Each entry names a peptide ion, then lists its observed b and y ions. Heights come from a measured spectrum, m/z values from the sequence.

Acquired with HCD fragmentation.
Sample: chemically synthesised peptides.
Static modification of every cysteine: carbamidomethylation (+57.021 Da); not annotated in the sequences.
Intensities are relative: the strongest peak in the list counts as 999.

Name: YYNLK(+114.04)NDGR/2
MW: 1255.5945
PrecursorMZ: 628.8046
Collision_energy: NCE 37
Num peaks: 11
175.1190 120 y1
232.1404 689 y2
327.1339 210 b2
347.1674 100 y3
408.7198 80 y6 2+
441.1768 120 b3
461.2103 440 y4
703.3482 589 y5
816.4323 549 y6
930.4752 999 y7
1093.5385 170 y8

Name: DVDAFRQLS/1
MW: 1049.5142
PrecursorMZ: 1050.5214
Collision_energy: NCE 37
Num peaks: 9
215.1026 260 b2
330.1296 929 b3
401.1667 380 b4
548.2351 110 b5
704.3362 380 b6
721.3992 999 y6
832.3948 150 b7
836.4261 90 y7
935.4945 280 y8

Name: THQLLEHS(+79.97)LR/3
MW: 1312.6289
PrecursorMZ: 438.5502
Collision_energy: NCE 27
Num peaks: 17
175.1190 182 y1
239.1139 999 b2
288.2030 337 y2
296.6338 506 y4 2+
361.1551 52 y5 2+
367.1725 363 b3
417.6971 143 y6 2+
430.2247 65 b7 2+
455.2014 169 y3
474.2391 117 y7 2+
538.2684 169 y8 2+
592.2603 130 y4
593.3406 182 b5
606.7979 65 y9 2+
721.3029 104 y5
722.3832 156 b6
834.3870 104 y6

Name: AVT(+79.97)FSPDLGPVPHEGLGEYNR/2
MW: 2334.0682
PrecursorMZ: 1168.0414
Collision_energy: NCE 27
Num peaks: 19
175.1190 50 y1
452.2252 70 y3
586.2272 80 b5
638.2892 80 y5
751.3734 60 y6
769.3915 200 y14 2+
798.3069 80 b7
808.3948 190 y7
875.4314 999 y16 2+
918.9474 440 y17 2+
937.4374 110 y8
992.4816 529 y18 2+
1074.4963 80 y9
1164.5337 90 b11
1171.5491 919 y10
1367.6703 130 y12
1424.6917 320 y13
1537.7758 220 y14
1749.8555 150 y16

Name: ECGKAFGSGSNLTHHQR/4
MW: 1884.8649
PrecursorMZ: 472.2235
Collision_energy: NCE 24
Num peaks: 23
175.1190 19 y1
290.0805 37 b2
303.1775 37 y2
339.6751 37 y5 2+
350.5127 74 y9 3+
379.5234 222 y10 3+
396.2172 37 y6 2+
398.5305 130 y11 3+
440.2365 111 y3
447.5533 55 y12 3+
453.2386 148 y7 2+
471.2324 37 y13 3+
496.7547 222 y8 2+
513.9307 74 y14 3+
525.2654 721 y9 2+
532.9379 721 y15 3+
568.7814 481 y10 2+
577.2953 74 y4
586.2814 166 y16 3+
597.2921 999 y11 2+
670.8264 74 y12 2+
678.3430 37 y5
706.3449 92 y13 2+

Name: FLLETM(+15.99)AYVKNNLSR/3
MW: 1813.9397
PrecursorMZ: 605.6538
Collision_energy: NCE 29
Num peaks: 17
175.1190 30 y1
261.1598 270 b2
366.2116 10 y6 2+
374.2438 20 b3
489.2780 20 y4
532.7960 30 y9 2+
603.3209 70 y5
606.3137 140 y10 2+
606.8203 30 b10 2+
656.8375 290 y11 2+
721.3588 300 y12 2+
731.4158 100 y6
777.9009 999 y13 2+
830.4843 80 y7
834.4429 150 y14 2+
993.5476 60 y8
1064.5847 50 y9